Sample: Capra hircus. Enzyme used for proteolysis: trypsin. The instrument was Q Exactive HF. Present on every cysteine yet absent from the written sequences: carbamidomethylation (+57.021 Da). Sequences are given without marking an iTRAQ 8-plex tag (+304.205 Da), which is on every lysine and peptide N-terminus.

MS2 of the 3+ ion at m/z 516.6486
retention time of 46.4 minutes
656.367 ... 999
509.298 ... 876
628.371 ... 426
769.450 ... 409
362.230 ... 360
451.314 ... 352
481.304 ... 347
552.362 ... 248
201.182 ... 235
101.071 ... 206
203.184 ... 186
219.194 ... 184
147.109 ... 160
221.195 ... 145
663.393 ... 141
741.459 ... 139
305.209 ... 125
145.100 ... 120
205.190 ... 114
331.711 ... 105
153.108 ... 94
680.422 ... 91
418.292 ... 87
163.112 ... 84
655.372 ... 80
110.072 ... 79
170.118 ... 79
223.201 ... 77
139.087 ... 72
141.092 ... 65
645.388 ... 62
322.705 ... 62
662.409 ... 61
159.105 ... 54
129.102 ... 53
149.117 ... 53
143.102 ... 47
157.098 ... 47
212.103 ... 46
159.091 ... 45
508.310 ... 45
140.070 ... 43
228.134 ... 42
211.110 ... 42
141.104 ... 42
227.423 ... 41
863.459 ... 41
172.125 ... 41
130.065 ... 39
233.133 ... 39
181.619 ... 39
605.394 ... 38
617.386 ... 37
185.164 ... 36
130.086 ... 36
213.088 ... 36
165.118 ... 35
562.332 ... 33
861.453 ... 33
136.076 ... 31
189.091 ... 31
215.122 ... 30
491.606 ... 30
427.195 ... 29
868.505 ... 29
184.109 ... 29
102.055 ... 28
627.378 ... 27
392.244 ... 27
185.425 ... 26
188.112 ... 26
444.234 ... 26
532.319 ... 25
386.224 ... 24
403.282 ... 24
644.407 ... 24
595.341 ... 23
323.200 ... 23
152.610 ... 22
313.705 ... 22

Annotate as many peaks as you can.
y1+ +K at 451.314, y2+ +T at 552.362, y3+ +Q at 680.422, b1+ +G at 362.230, b2+ +F at 509.298, b3+ +F at 656.367, b4+ +L at 769.450, y3-H2O+ at 662.409, y3-NH3+ at 663.393, y3-H2O++ at 331.711, a2+ at 481.304, a3+ at 628.371, a4+ at 741.459, internal VQ at 228.134, immonium Q at 101.071, intact tag at 305.209

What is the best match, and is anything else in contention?
GFFLVQTK
Conf.: secure, 99%